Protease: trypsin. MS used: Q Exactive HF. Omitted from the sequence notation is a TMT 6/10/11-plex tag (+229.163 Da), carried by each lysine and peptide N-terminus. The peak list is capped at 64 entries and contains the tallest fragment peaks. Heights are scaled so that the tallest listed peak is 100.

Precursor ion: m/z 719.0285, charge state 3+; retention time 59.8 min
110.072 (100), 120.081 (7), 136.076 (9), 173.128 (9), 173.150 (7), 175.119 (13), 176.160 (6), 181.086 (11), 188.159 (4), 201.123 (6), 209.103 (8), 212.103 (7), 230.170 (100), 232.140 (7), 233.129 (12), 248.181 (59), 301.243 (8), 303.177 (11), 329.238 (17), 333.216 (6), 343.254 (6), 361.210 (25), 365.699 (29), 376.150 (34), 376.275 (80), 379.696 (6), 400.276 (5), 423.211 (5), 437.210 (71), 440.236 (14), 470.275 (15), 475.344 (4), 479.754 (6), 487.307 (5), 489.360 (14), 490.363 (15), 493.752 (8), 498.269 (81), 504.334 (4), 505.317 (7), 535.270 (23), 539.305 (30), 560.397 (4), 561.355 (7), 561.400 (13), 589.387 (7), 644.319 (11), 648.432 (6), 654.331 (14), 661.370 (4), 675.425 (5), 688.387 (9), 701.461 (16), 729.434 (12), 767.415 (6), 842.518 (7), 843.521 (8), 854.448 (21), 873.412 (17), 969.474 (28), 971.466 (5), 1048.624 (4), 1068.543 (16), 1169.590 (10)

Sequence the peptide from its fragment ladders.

Charge 3+ and m/z 719.0285 put the neutral mass of the precursor at 2154.064 Da.

For the y series, read from the C-terminus and start from water plus a proton (19.018):
y1 175.119: +156.101 = R
y2 232.140: +57.021 = G
y3 303.177: +71.037 = A
y4 440.236: +137.059 = H
y5 539.305: +99.069 = V
y6 654.331: +115.026 = D
y7 767.415: +113.084 = L/I
y8 854.448: +87.033 = S
y9 969.474: +115.026 = D
y10 1068.543: +99.069 = V
y11 1169.590: +101.047 = T
What remains between the final y ion and the whole peptide (MH+)? 985.48 = unidentified residues

Take a proton (1.007) as the start and read the b series from the N-terminus:
b1 361.210: +360.203 = M with the terminal +229.16
b2 498.269: +137.059 = H
b? 873.412: +375.143 = unidentified residues

Given the precursor mass, the b ion at 873.412 and the y ion at 1169.590 break bonds that are 113.08 apart: L/I

From these steps alone: MH(375.143 Da)LTVDSLDVHAGR. L stands for leucine or isoleucine, which have the same mass.

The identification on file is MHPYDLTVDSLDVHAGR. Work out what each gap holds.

375.143: PYD, 375.143 by calculation
The peptide's calculated mass is 2154.073 Da.

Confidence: confident, 99%
Marked peaks:
| m/z | ion |
|---|---|
| 110.07 | Imm-H |
| 136.08 | Imm-Y |
| 173.13 | int. TV-CO |
| 175.12 | y_1 |
| 201.12 | int. TV |
| 209.10 | int. HA |
| 230.17 | tag ion |
| 232.14 | y_2 |
| 303.18 | y_3 |
| 333.22 | a_1 |
| 361.21 | b_1 |
| 376.15 | int. PYD |
| 379.70 | b_4++ |
| 423.21 | y_4-NH3 |
| 437.21 | b_5++ |
| 440.24 | y_4 |
| 470.28 | a_2 |
| 493.75 | b_6++ |
| 498.27 | b_2 |
| 535.27 | b_7-H2O++ |
| 539.31 | y_5 |
| 654.33 | y_6 |
| 767.42 | y_7 |
| 854.45 | y_8 |
| 873.41 | b_5 |
| 969.47 | y_9 |
| 1068.54 | y_10 |
| 1169.59 | y_11 |